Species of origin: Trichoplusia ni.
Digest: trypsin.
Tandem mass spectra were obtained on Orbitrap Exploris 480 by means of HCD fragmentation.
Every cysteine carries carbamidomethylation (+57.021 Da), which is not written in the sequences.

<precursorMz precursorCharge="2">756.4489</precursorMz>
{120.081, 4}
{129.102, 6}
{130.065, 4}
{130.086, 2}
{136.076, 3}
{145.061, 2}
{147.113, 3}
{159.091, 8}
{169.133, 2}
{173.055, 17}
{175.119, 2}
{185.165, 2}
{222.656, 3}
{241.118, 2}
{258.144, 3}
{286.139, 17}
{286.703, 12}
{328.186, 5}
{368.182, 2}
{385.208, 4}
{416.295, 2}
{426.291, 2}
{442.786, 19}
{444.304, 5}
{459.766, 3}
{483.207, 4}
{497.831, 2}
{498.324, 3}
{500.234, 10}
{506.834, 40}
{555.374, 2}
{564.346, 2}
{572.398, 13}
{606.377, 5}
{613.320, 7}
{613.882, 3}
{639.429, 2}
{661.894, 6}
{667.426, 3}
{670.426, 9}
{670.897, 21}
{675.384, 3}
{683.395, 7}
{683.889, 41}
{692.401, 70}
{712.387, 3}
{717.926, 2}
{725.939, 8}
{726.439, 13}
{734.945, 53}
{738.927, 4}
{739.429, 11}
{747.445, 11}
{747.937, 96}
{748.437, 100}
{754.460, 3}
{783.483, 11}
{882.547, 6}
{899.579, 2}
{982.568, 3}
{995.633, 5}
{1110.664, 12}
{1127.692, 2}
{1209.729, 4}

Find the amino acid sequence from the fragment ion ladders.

Precursor (2+) at m/z 756.4489: neutral mass 1510.883 Da.

Series: y; read from: C-terminus; start: water plus a proton (19.018):
y1 147.113: +128.095 = K
y3 416.295: +269.182 = a gap that may be L/I + R (this step gives no order)
y4 572.398: +156.103 = R
y? 899.579: +327.181 = unidentified residues
y? 1127.692: +228.113 = a gap that may be D + L/I, or E + V, or M + P (this step gives no order)
From the last y ion to the whole peptide (MH+): 384.20 = unidentified residues

The b ladder begins at 1.007 (a proton) and is read from the N-terminus:
b? 173.055: +172.048 = a gap that may be D + G (this step gives no order)
b? 286.139: +113.084 = L/I
b? 385.208: +99.069 = V
b? 500.234: +115.026 = D
b? 613.320: +113.086 = L/I
b? 712.387: +99.067 = V

From b 712.387, y 572.398 and the neutral mass: 228.11 = a gap that may be D + L/I, or E + V, or M + P (this step gives no order)

Reading, N- to C-terminus: {172.048}LVDLV{228.11}R{269.182}K (unresolved stretches are given as masses). Each L may be isoleucine.

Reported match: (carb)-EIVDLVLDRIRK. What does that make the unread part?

- (carb)-E: calculated 172.048, observed 172.048
- LD: calculated 228.111, observed 228.11
- IR: calculated 269.185, observed 269.182
Peptide mass: 1510.883 Da (calculated).

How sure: probable, 90%
Marked peaks: [(147.113, "y1"), (416.295, "y3"), (572.398, "y4"), (899.579, "y7"), (506.834, "y8^2"), (1127.692, "y9"), (564.346, "y9^2"), (613.882, "y10^2"), (670.426, "y11^2"), (173.055, "b1"), (286.139, "b2"), (385.208, "b3"), (500.234, "b4"), (613.320, "b5"), (712.387, "b6"), (683.395, "b11^2"), (129.102, "y1-18"), (130.086, "y1-17"), (555.374, "y4-17"), (783.483, "y6-17"), (882.547, "y7-17"), (995.633, "y8-17"), (497.831, "y8-18^2"), (498.324, "y8-17^2"), (1110.664, "y9-17"), (1209.729, "y10-17"), (145.061, "a1"), (258.144, "a2"), (747.445, "prec-18^2"), (747.937, "prec-17^2"), (328.186, "internal-IVD"), (426.291, "internal-RIR"), (748.437, "prec-17^2 M+1")]